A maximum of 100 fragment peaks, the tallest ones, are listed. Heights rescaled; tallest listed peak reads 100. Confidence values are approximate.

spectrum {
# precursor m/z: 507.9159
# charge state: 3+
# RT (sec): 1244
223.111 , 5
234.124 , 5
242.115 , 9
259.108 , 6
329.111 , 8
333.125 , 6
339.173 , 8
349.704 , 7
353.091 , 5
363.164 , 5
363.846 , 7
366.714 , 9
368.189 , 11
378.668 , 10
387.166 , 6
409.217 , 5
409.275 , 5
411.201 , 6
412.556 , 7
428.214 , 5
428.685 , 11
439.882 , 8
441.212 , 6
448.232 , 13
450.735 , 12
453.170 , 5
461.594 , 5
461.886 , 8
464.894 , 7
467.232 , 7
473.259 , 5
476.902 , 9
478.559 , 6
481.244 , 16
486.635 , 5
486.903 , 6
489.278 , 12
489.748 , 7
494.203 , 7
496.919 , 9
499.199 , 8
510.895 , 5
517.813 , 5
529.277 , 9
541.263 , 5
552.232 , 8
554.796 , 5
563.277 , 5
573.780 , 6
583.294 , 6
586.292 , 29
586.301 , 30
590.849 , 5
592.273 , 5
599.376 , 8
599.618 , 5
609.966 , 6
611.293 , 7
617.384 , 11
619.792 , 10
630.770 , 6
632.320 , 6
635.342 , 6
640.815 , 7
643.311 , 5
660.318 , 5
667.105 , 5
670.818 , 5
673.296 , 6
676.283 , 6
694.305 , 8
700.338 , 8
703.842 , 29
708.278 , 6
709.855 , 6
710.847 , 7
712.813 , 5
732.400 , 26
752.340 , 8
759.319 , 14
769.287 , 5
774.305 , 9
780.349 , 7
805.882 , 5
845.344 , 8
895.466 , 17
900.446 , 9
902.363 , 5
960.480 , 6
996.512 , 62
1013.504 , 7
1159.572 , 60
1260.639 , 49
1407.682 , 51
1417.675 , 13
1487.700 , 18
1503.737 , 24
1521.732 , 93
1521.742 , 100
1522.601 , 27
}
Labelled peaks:
y4 489.28
y5 +K 617.38
y6 +D 732.40
y7 +Y 895.47
y7^2 448.23
y8 +T 996.51
y9 +Y 1159.57
y10 +T 1260.64
y11 +F 1407.68
b3 +NFT 363.16
y8-18^2 489.75
a2 234.12
prec 1521.73
Sequences that fit:
#1 NFTYTYDKGEKR [99%]
Modified residues: none
Calculated mass: 1520.7260 Da
Bond coverage: 8 of 11
Measured neutral mass: 1520.726 Da
Residues whose order the peaks leave open: G9-R12

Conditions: Taxon: Chryseobacterium nematophagum. Overnight culture supernatants were filtered and proteins precipitated with TCA, then digested with trypsin by FASP. Peptides were run by nanoLC on a C18 Aurora column coupled to a timsTOF HT in DDA-PASEF mode. Recorded for this sample: material: culture supernatant (secreted proteins); time: overnight culture; extract: TCA precipitation. Cleavage enzyme: trypsin. These spectra were measured on timsTOF HT.